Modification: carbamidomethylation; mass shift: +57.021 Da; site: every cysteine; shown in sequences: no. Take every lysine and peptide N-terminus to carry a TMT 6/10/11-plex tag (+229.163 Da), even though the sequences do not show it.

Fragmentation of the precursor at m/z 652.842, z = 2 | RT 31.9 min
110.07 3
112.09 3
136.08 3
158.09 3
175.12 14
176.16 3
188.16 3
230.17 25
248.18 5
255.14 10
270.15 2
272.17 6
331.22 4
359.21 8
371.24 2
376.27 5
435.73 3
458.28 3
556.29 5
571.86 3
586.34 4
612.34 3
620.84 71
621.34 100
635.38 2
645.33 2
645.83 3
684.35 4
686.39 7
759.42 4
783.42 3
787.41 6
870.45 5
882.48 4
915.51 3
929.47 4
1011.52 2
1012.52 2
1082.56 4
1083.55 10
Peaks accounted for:
y1	175.12
y2	272.17
y3	371.24
b1	359.21
b2	458.28
b3	586.34
b5	787.41
y1-NH3	158.09
y2-NH3	255.14
y8-CH4SO	882.48
b6-CH4SO	870.45
a1	331.22
a5	759.42
precursor-CH4SO^2	620.84
immonium R-NH3	112.09
whole tag	230.17
precursor-CH4SO^2 13C	621.34
Proposed peptide: EVQSNM[+15.9949]VPR, very strong
Modified residues: oxidation on M6 | Elemental formula: C51[13C]4H94N15[15N]O18S | Monoisotopic mass: 1303.6757 Da | Intensity explained: 77% | Bond coverage: 7 of 8 | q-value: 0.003 | Protein: Transformation/transcription domain-associated protein (Trrap, Q80YV3) | Order not fixed by the main ion series: S4-N5

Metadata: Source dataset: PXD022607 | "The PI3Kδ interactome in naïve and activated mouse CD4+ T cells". The sample derives from Mus musculus. Conditions of this sample: material: CD4+ T cell blasts; extract: streptavidin affinity purification; mixed: p110δ-AviTag vs control pull-down, unstimulated vs TCR-stimulated. Proteins were cut into peptides with trypsin. Fragment spectra were generated by HCD and measured on Q Exactive Plus.